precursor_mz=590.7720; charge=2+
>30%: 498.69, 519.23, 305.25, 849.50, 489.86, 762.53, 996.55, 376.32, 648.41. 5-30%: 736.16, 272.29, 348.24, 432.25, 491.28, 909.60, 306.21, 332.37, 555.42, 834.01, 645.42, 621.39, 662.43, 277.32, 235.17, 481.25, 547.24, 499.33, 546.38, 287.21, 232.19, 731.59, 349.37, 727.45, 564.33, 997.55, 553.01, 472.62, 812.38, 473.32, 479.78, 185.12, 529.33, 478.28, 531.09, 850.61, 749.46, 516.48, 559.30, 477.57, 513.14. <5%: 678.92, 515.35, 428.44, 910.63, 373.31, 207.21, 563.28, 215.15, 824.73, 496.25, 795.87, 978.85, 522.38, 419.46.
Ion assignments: 272.29 (y2) | 432.25 (y3) | 519.23 (y4) | 648.41 (y5) | 762.53 (y6) | 849.50 (y7) | 996.55 (y8) | 498.69 (y8^2) | 555.42 (y9^2) | 185.12 (b2) | 332.37 (b3) | 419.46 (b4) | 662.43 (b6) | 749.46 (b7) | 909.60 (b8) | 489.86 (y8-H2O^2) | 546.38 (y9-H2O^2) | 515.35 (b5-H2O) | 645.42 (b6-NH3) | 731.59 (b7-H2O) | 850.61 (y7 13C) | 910.63 (b8 13C) | 997.55 (y8 13C)
First choice: ALFSNESC(+57.02)PR
P(correct): 99%
Modifications: carbamidomethylation on C8 | Precursor mass error: -4.1 ppm | Explained intensity: 57% | Species: Drosophila melanogaster | Observed mass: 1179.529 Da | Order not fixed by the main ion series: P9-R10

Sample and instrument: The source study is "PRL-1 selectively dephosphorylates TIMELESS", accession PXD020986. Taxon: Drosophila melanogaster. tagged TIM or PER with kinases, plus PRL-1 or PRL-1 dsRNA. The sample: strain: S2; material: cells, immunoprecipitated gel band. The protease used was trypsin. Data were collected with CID fragmentation on LTQ Orbitrap Elite. Fragment tolerance: 0.5 m/z.